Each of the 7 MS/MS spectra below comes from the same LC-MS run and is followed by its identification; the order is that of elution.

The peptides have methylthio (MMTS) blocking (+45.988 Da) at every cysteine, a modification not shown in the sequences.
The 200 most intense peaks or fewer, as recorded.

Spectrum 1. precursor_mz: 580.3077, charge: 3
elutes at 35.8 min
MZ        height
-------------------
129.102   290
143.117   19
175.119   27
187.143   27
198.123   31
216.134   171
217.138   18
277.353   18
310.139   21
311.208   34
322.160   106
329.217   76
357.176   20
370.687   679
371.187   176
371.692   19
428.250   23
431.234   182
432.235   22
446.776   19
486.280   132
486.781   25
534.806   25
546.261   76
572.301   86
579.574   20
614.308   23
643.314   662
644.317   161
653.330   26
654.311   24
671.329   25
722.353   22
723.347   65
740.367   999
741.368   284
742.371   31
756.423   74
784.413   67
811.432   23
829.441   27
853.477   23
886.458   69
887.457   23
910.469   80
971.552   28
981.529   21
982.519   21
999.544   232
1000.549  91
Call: SKIQDKEGIPPDQQR, near certain, 99%
Intensity explained: 85%
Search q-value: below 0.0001
Order taken from the database: S1-K2, Q4-D5, K6-E7
Peak identities:
175.119,y1
198.123,b2-H2O
216.134,b2
217.138,b2 M+1
310.139,int(PPD)
311.208,b3-H2O
322.160,y5++
329.217,b3
357.176,int(IQD)
370.687,y6++
371.187,y6++ M+1
371.692,y6++ M+2
428.250,int(KEGI)
431.234,y3
432.235,y3 M+1
546.261,y4
572.301,b5
643.314,y5
644.317,y5 M+1
722.353,y6-H2O
723.347,y6-NH3
740.367,y6
741.368,y6 M+1
742.371,y6 M+2
811.432,b7-H2O
829.441,b7
886.458,b8
887.457,b8 M+1
910.469,y8
971.552,a9
981.529,b9-H2O
982.519,b9-NH3
999.544,b9
1000.549,b9 M+1

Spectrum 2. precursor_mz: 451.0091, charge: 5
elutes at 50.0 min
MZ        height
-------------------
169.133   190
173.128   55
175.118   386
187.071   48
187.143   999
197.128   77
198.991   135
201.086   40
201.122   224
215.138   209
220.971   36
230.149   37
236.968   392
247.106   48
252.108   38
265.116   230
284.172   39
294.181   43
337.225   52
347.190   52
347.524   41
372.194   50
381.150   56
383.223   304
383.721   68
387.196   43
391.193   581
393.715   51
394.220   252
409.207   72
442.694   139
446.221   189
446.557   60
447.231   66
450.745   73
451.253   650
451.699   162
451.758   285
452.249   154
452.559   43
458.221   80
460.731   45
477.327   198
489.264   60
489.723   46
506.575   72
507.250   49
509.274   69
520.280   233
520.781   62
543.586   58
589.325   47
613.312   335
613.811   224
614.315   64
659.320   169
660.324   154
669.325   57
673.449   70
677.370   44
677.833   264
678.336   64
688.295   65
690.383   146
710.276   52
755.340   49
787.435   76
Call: TIENM[+15.9949]EYEGEHHASYLRR, very likely, 90%
Intensity explained: 39%
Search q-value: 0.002
Order taken from the database: T1-I2, E3-N4, M5-E6, G9-E10, A13-R17
Peak identities:
175.118,y1
187.071,int(EG)
187.143,a2
197.128,b2-H2O
215.138,b2
347.190,y8+++
347.524,y8+++ M+1
383.223,y6++
383.721,y6++ M+1
409.207,y10+++
458.221,b4
506.575,y12+++
520.280,y8++
520.781,y8++ M+1
613.312,y10++
613.811,y10++ M+1
614.315,y10++ M+2
669.325,y11-NH3++
677.370,y5-NH3
677.833,y11++
678.336,y11++ M+1

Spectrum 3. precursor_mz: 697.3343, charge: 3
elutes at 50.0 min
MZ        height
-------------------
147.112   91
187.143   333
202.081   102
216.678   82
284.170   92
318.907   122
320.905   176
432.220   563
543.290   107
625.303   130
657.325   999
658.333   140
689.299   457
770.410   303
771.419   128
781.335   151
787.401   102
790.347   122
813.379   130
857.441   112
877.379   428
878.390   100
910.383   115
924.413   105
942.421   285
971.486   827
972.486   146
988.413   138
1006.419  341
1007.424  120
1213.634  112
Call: RSSTPQISNIESTGSGGM[+15.9949]HK, near certain, 99%
Intensity explained: 80%
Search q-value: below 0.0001
Order taken from the database: R1-T4, P5-Q6, G14-M18
Peak identities:
147.112,y1
202.081,int(SN)
284.170,y2
432.220,b4
625.303,y7-CH4SO
657.325,b6
658.333,b6 M+1
689.299,y7
770.410,b7
771.419,b7 M+1
790.347,y8
813.379,y9-CH4SO
857.441,b8
877.379,y9
878.390,y9 M+1
942.421,y10-CH4SO
971.486,b9
972.486,b9 M+1
988.413,y10-H2O
1006.419,y10
1007.424,y10 M+1

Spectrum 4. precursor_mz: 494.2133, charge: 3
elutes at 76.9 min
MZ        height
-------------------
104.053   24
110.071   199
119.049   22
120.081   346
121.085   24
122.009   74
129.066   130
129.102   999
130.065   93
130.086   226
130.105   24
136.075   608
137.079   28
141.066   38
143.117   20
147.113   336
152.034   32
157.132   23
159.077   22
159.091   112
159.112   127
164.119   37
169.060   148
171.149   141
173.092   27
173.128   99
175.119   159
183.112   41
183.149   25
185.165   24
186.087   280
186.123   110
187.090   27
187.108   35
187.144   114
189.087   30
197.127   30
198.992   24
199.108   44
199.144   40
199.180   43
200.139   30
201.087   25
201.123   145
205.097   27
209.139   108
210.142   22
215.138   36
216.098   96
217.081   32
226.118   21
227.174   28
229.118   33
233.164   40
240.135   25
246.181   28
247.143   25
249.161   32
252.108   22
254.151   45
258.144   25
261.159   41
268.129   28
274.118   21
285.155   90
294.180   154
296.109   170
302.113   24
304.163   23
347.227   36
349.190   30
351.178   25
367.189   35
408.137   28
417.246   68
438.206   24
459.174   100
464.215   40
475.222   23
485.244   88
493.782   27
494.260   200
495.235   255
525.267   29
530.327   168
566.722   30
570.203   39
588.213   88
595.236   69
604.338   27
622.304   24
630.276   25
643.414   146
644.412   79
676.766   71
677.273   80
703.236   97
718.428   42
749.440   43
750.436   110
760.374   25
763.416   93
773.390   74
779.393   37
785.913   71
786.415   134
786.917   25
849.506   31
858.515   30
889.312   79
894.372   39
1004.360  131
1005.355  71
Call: KYGKDWDEYCK, near certain, 99%
Intensity explained: 37%
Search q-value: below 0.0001
Order taken from the database: none
Peak identities:
129.102,y1-H2O
130.086,y1-NH3
130.105,y1-H2O M+1
136.075,immonium Y
137.079,immonium Y M+1
147.113,y1
159.091,immonium W
296.109,y2
349.190,b3
408.137,int(DEY)
438.206,b7-H2O++
459.174,y3
464.215,int(YGKD)
566.722,y8++
570.203,y4-H2O
588.213,y4
595.236,y9++
676.766,y10++
677.273,y10++ M+1
703.236,y5
760.374,b6-H2O
889.312,y6
1004.360,y7
1005.355,y7 M+1

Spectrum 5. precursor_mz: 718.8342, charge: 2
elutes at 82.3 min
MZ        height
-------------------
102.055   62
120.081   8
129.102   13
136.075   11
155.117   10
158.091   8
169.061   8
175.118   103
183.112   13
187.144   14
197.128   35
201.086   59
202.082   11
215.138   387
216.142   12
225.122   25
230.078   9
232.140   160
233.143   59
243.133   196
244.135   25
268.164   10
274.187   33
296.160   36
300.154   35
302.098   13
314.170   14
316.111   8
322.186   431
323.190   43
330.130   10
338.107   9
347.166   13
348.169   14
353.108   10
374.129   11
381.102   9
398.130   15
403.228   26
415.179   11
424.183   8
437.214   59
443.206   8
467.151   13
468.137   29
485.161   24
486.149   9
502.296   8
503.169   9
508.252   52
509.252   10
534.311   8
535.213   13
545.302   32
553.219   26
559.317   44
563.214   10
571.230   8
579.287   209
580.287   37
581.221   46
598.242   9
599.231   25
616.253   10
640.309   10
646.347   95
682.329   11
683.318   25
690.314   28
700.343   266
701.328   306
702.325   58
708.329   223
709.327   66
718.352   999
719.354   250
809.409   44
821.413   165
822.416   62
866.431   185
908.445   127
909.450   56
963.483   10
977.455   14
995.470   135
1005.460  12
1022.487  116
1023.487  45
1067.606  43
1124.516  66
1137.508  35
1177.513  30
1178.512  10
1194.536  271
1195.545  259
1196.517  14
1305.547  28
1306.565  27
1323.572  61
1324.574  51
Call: IEGDNSLEAADFR, near certain, 99%
Intensity explained: 51%
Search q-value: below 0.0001
Order taken from the database: none
Peak identities:
102.055,immonium E
120.081,immonium F
158.091,y1-NH3
175.118,y1
201.086,int(EA)
202.082,int(NS)
215.138,a2
216.142,a2 M+1
225.122,b2-H2O
230.078,int(DN)
243.133,b2
244.135,b2 M+1
296.160,int(LEA-H2O)
300.154,b3
302.098,int(EGD)
314.170,int(LEA)
322.186,y2
323.190,y2 M+1
374.129,int(GDNS)
415.179,b4
437.214,y3
508.252,y4
509.252,y4 M+1
579.287,y5
580.287,y5 M+1
598.242,b6-H2O
599.231,b6-NH3
616.253,b6
690.314,y6-H2O
708.329,y6
709.327,y6 M+1
821.413,y7
822.416,y7 M+1
908.445,y8
909.450,y8 M+1
1005.460,y9-NH3
1022.487,y9
1023.487,y9 M+1
1137.508,y10
1177.513,y11-NH3
1178.512,y11-NH3 M+1
1194.536,y11
1195.545,y11 M+1
1323.572,y12
1324.574,y12 M+1

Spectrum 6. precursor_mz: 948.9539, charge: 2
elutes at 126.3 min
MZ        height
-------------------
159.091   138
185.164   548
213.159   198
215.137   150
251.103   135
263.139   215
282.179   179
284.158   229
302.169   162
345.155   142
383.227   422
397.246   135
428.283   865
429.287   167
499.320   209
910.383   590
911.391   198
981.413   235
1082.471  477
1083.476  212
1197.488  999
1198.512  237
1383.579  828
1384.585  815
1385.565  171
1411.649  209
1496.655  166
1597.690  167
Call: VSLTLWDTAGQEEYER, very likely, 90%
Intensity explained: 65%
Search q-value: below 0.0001
Order taken from the database: V1-L3, G10-R16
Peak identities:
159.091,immonium W
215.137,int(LT)
282.179,b3-H2O
284.158,int(SLT-H2O)
302.169,int(SLT)
383.227,b4-H2O
910.383,y7
911.391,y7 M+1
981.413,y8
1082.471,y9
1083.476,y9 M+1
1197.488,y10
1383.579,y11
1384.585,y11 M+1
1496.655,y12
1597.690,y13

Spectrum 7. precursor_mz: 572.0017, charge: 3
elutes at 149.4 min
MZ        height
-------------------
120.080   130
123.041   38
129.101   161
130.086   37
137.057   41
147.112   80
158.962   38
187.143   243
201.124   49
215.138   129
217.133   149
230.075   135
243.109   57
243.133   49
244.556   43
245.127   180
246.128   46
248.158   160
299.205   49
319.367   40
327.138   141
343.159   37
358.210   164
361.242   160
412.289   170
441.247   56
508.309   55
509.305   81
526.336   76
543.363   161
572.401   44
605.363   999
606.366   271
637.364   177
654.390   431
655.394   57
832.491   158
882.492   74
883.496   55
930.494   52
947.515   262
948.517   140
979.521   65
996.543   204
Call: KGILNQIDNLPFLTK, near certain, 99%
Intensity explained: 88%
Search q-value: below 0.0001
Order taken from the database: K1-I3
Peak identities:
120.080,immonium F
129.101,y1-H2O
130.086,y1-NH3
147.112,y1
187.143,int(LT-CO)
215.138,int(LT)
217.133,int(PF-CO)
230.075,int(DN)
243.109,int(NQ)
245.127,int(PF)
246.128,int(PF) M+1
248.158,y2
299.205,b3
343.159,int(IDN)
358.210,int(LPF)
361.242,y3
412.289,b4
508.309,y4
509.305,b5-NH3
526.336,b5
605.363,y5
606.366,y5 M+1
637.364,b6-NH3
654.390,b6
655.394,b6 M+1
832.491,y7
882.492,b8
883.496,b8 M+1
930.494,y8-NH3
947.515,y8
948.517,y8 M+1
979.521,b9-NH3
996.543,b9

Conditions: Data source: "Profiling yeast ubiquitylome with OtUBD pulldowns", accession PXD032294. The sample under study is from Saccharomyces cerevisiae. The sample: material: whole cell lysate, affinity pulldown eluate; medium: YPD; time: mid-exponential phase. Cleaved with trypsin. Instrument used: Q Exactive.